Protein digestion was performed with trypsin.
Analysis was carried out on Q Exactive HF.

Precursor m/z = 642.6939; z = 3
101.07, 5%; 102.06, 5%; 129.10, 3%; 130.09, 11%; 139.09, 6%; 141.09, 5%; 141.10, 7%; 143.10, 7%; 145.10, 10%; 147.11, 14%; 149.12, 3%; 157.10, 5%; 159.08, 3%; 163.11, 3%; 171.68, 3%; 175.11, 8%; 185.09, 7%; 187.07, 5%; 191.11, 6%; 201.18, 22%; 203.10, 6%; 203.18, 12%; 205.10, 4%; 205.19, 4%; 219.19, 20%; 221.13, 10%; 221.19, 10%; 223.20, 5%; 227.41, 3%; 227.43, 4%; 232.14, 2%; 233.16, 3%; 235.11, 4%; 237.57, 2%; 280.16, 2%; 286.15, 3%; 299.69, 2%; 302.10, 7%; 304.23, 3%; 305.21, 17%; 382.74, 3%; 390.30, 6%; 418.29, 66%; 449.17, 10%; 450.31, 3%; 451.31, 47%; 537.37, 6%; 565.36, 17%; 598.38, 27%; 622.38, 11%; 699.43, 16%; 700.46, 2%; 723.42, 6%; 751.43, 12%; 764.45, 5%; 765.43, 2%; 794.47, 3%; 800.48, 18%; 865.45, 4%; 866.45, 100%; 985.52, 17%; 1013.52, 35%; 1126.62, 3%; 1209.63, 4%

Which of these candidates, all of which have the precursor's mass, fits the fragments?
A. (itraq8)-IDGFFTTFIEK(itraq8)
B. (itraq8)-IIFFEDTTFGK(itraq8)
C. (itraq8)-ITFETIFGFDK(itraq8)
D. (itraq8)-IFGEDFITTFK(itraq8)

Choice D, (itraq8)-IFGEDFITTFK(itraq8).

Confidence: firm, 99%
Peak assignments:
| m/z | ion |
|---|---|
| 102.06 | immonium E |
| 159.08 | GE-CO internal |
| 175.11 | TT-CO internal |
| 185.09 | TT-H2O internal |
| 187.07 | GE internal |
| 203.10 | TT internal |
| 205.10 | FG internal |
| 299.69 | y2++ |
| 302.10 | GED internal |
| 390.30 | a1 |
| 418.29 | b1 |
| 449.17 | FGED internal |
| 451.31 | y1 |
| 537.37 | a2 |
| 565.36 | b2 |
| 598.38 | y2 |
| 622.38 | b3 |
| 699.43 | y3 |
| 751.43 | b4 |
| 800.48 | y4 |
| 866.45 | b5 |
| 985.52 | a6 |
| 1013.52 | b6 |
| 1126.62 | b7 |
| 1209.63 | b8-H2O |